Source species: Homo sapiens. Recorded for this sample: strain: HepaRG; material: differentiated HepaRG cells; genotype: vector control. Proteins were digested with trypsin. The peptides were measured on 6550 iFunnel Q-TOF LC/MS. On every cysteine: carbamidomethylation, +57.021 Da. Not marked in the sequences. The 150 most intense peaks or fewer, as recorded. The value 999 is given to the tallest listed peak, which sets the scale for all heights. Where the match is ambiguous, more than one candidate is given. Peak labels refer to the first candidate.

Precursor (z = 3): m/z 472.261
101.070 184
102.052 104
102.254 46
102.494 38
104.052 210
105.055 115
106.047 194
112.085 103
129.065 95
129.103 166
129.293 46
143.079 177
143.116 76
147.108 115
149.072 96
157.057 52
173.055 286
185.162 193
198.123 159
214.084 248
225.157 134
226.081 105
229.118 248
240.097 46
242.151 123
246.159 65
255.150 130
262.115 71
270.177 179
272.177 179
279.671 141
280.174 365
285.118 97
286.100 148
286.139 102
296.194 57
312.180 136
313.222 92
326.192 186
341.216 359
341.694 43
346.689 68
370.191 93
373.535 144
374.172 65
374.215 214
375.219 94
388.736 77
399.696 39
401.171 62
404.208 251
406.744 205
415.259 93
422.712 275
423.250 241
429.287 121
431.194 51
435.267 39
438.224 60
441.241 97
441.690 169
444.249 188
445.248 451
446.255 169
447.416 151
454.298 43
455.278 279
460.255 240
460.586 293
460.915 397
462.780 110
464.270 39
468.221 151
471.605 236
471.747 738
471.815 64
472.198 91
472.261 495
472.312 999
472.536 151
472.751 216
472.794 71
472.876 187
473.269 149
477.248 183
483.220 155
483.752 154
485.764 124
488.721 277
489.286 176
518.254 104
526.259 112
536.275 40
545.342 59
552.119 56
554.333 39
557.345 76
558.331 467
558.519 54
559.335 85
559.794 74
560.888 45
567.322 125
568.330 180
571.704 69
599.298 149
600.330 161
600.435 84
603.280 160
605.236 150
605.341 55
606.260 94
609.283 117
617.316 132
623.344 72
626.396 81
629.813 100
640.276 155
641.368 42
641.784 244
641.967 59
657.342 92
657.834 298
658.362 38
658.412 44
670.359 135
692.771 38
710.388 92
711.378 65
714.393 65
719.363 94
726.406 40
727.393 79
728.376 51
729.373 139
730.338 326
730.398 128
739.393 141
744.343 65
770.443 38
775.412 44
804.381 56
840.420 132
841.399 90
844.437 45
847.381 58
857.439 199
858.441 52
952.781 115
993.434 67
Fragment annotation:
y2 +AR 246.159
y3 +Q 374.215
y4 +A 445.248
y5 +L 558.331
y5++ 279.671
b2 +QL 242.151
b4 +QA 441.241
b5 +L 554.333
b6 +S 641.368
b8 +SE 857.439
y6-NH3 670.359
y8-NH3++ 422.712
b6-H2O 623.344
b7-H2O 710.388
b7-NH3 711.378
b8-NH3 840.420
a1 101.070
parent+++ 472.261
y3 isotope 375.219
y4 isotope 446.255
y5 isotope 559.335
b8 isotope 858.441
Leading candidate: QLQALSSELAQAR
Conf.: firm, 99%
Other contenders: none close
PTMs: none
Elemental formula: C59H103N19O21
Monoisotopic mass: 1413.7576 Da
Protein: Radixin (RDX, P35241)
Residues: 527-539
Protein's organism: Homo sapiens